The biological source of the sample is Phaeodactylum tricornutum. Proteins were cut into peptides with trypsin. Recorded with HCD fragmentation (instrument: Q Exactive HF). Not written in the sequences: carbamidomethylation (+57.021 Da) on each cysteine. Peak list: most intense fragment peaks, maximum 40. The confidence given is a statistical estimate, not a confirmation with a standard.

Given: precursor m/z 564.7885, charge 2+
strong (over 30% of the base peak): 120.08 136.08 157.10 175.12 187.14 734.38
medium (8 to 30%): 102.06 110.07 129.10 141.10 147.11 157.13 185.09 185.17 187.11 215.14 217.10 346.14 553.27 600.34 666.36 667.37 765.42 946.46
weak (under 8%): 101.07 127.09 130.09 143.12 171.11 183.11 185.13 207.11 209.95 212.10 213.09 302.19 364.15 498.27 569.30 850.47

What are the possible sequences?
- FSEVISAYGR: high

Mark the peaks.
102.06	imm(E)
120.08	imm(F)
136.08	imm(Y)
175.12	y(1)
207.11	a(2)
217.10	b(2)-H2O
346.14	b(3)-H2O
364.15	b(3)
553.27	y(5)
666.36	y(6)
765.42	y(7)

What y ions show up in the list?
y1, y5, y6 and y7.